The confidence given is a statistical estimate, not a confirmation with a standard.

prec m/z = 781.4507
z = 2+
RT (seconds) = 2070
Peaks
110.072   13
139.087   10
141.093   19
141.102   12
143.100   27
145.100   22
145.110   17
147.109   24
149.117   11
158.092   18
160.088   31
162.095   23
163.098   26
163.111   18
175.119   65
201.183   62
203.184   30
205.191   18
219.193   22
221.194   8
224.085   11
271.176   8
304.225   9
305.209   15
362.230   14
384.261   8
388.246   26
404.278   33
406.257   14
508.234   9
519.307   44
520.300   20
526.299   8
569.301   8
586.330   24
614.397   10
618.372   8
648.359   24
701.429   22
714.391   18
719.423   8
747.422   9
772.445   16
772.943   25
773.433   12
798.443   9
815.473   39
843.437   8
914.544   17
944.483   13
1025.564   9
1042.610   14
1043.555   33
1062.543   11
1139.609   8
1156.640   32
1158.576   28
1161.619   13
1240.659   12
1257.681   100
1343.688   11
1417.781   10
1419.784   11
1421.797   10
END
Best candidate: (itraq8)-TNQVNSGGVLLR
How sure: 99%
PTMs: an iTRAQ 8-plex tag on the N-terminus
Monoisotopic mass: 1560.8891 Da
Mass error: -1.4 ppm
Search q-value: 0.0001
From protein: Complement C1q subcomponent subunit C (C1QC, P02747)
Location: 199-210
Taxon: Homo sapiens
Measured neutral mass: 1560.887 Da
Residues the ladder does not order: none
Identified fragments: {"158.092": "y1-NH3", "175.119": "y1", "271.176": "y2-NH3", "384.261": "y3-NH3", "406.257": "b1", "520.300": "b2", "614.397": "y6", "648.359": "b3", "701.429": "y7", "747.422": "b4", "772.445": "prec-H2O++", "772.943": "prec-NH3++", "798.443": "y8-NH3", "815.473": "y8", "914.544": "y9", "1025.564": "y10-NH3", "1042.610": "y10", "1062.543": "b8", "1139.609": "y11-NH3", "1156.640": "y11", "1161.619": "b9", "1257.681": "b10-NH3"}

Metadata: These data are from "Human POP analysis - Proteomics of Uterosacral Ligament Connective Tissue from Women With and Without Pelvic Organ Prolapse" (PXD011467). The sample was taken from Homo sapiens. Sample details: material: uterosacral ligament connective tissue. Digested with trypsin. Which instrument? Q Exactive.